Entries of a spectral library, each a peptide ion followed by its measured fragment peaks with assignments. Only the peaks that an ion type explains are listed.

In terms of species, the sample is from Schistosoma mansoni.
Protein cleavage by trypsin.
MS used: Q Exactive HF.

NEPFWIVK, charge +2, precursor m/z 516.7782
m=72.081 h=17 [Imm-V];
m=84.045 h=10 [Imm-E-H2O];
m=84.081 h=15 [Imm-K-NH3];
m=86.097 h=100 [Imm-L/I];
m=87.055 h=7 [a1];
m=102.055 h=13 [Imm-E];
m=120.081 h=84 [Imm-F];
m=129.102 h=17 [y1-H2O];
m=130.086 h=7 [y1-NH3];
m=147.113 h=18 [y1];
m=159.091 h=5 [Imm-W];
m=216.097 h=20 [a2];
m=217.133 h=5 [PF-CO internal];
m=226.081 h=10 [b2-H2O];
m=244.093 h=4 [b2];
m=245.128 h=16 [PF internal];
m=246.181 h=5 [y2];
m=431.207 h=26 [PFW internal];
m=544.291 h=15 [PFWI internal];
m=545.344 h=11 [y4];
m=692.412 h=8 [y5];
m=789.464 h=23 [y6]
Chance of being right: 98%

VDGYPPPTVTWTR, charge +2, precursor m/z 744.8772
m=136.075 h=12 [Imm-Y];
m=175.118 h=6 [y1];
m=181.096 h=2 [PT-H2O internal];
m=195.112 h=2 [PP internal];
m=199.107 h=3 [PT internal];
m=215.102 h=7 [b2];
m=272.124 h=14 [b3];
m=389.181 h=5 [TWT internal];
m=763.412 h=5 [y6];
m=860.460 h=32 [y7];
m=908.448 h=8 [b9-H2O];
m=957.512 h=42 [y8];
m=1054.566 h=100 [y9]
Chance of being right: 99%

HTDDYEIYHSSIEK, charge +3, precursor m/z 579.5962
m=129.101 h=100 [y1-H2O];
m=130.086 h=37 [y1-NH3];
m=136.076 h=99 [Imm-Y];
m=147.113 h=48 [y1];
m=211.118 h=14 [a2];
m=243.132 h=12 [EI internal];
m=258.144 h=21 [y2-H2O];
m=276.155 h=15 [y2];
m=469.167 h=19 [b4];
m=563.297 h=16 [y5];
m=700.363 h=22 [y6];
m=761.274 h=35 [b6];
m=874.357 h=24 [b7]
Chance of being right: 99%

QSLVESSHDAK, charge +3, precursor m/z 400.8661
m=84.045 h=34 [Imm-E-H2O];
m=84.081 h=46 [Imm-K-NH3];
m=86.097 h=100 [Imm-L/I];
m=101.071 h=16 [a1];
m=101.108 h=3 [Imm-K];
m=102.055 h=18 [Imm-E];
m=110.071 h=31 [Imm-H];
m=129.102 h=35 [y1-H2O];
m=130.086 h=16 [y1-NH3];
m=147.113 h=18 [y1];
m=185.165 h=24 [LV-CO internal];
m=188.102 h=4 [a2];
m=198.087 h=14 [b2-H2O];
m=199.071 h=6 [b2-NH3];
m=201.123 h=29 [y2-NH3];
m=213.160 h=5 [LV internal];
m=218.150 h=55 [y2];
m=229.118 h=10 [VE internal];
m=253.093 h=19 [HD internal];
m=311.170 h=25 [b3-H2O];
m=312.153 h=5 [b3-NH3];
m=333.176 h=14 [y3];
m=340.125 h=10 [SHD internal];
m=378.167 h=4 [y7-H2O^2+];
m=410.239 h=21 [b4-H2O];
m=411.163 h=3 [SHDA internal];
m=427.156 h=21 [SSHD internal];
m=470.236 h=19 [y4];
m=539.282 h=14 [b5-H2O];
m=557.267 h=24 [y5];
m=626.287 h=7 [y6-H2O];
m=644.299 h=68 [y6];
m=713.349 h=4 [b7-H2O];
m=755.333 h=22 [y7-H2O];
m=773.342 h=67 [y7];
m=872.408 h=10 [y8]
Chance of being right: 99%